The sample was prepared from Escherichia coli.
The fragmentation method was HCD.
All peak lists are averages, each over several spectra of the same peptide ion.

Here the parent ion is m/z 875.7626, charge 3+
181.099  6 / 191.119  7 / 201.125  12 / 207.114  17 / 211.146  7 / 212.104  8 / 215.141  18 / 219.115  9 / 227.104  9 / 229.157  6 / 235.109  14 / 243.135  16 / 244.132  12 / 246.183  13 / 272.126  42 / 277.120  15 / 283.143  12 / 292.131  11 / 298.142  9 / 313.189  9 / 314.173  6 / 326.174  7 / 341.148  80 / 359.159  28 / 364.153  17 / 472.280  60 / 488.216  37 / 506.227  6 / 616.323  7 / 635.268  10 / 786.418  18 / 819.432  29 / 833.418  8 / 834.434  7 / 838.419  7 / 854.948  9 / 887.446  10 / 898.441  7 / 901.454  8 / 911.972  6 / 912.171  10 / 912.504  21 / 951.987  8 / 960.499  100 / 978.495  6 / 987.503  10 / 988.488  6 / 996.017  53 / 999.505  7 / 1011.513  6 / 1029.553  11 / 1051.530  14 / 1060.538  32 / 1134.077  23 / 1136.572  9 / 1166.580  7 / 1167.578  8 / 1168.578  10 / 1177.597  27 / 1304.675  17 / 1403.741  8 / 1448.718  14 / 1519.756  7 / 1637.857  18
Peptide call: [+43.0058]-DISFEAPNAPHVFQKDWQPEVK (very high, 99%)
Theoretical neutral mass: 2624.2660 Da
Share of listed intensity explained: 78%
Species: Escherichia coli
Assigned peaks:
IS internal 201.125
SF-CO internal 207.114
PN internal 212.104
PE internal 227.104
y2-NH3+ 229.157
SF internal 235.109
a2+ 244.132
y2+ 246.183
b2+ 272.126
FE internal 277.120
APN internal 283.143
EAP internal 298.142
PEV internal 326.174
b3-H2O+ 341.148
b3+ 359.159
SFE internal 364.153
y4+ 472.280
b4-H2O+ 488.216
b4+ 506.227
PNAPHV internal 616.323
b5+ 635.268
y6+ 786.418
y13++ 819.432
y14++ 854.948
y7+ 901.454
y15++ 911.972
y16-NH3++ 951.987
y16++ 960.499
y17-NH3++ 987.503
y17++ 996.017
y8+ 1029.553
y18-H2O++ 1051.530
y18++ 1060.538
y19++ 1134.077
y20-H2O++ 1168.578
y20++ 1177.597
y10+ 1304.675
y11+ 1403.741
y13+ 1637.857